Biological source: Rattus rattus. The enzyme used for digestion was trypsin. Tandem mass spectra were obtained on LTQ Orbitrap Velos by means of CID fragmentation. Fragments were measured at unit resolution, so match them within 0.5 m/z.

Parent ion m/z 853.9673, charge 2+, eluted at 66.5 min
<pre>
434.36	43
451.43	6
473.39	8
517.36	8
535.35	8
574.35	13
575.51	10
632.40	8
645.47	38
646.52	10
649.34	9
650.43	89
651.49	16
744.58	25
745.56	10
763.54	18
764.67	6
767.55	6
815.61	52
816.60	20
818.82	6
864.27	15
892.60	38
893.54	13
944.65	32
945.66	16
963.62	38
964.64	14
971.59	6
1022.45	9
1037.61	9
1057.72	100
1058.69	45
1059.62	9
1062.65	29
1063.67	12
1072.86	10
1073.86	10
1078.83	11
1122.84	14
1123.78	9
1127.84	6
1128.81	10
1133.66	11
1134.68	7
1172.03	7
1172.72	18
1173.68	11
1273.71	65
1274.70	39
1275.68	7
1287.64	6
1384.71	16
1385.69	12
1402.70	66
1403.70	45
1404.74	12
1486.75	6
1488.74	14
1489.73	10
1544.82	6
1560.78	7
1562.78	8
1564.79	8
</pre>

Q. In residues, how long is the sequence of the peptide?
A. 13 residues in total.

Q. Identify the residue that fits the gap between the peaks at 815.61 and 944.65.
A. Observed 129.04, residue mass 129.04, matched to glutamate (E).

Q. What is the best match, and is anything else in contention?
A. (itraq8)-ETDLEAVATAVQR - 99%

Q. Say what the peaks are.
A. y10 (1057.72) | b3 (650.43) | y12 (1273.71) | y8 (815.61) | y10 iso1 (1058.69) | b1 (434.36) | y12 iso1 (1274.70) | b6 (963.62) | y6 (645.47) | b5 (892.60) | y9 (944.65) | b7 (1062.65) | y7 (744.58) | y8 iso1 (816.60) | b4 (763.54) | y11 (1172.72) | b3 iso1 (651.49) | y9 iso1 (945.66) | b6 iso1 (964.64) | y5 (574.35) | b5 iso1 (893.54) | b7 iso1 (1063.67) | y11 iso1 (1173.68) | b8 (1133.66) | y6 iso1 (646.52) | y4 (473.39) | b3-18 (632.40) | b2-18 (517.36) | b2 (535.35) | b8 iso1 (1134.68) | b10-18 (1287.64) | b4 iso1 (764.67)

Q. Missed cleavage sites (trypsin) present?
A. The peptide contains none.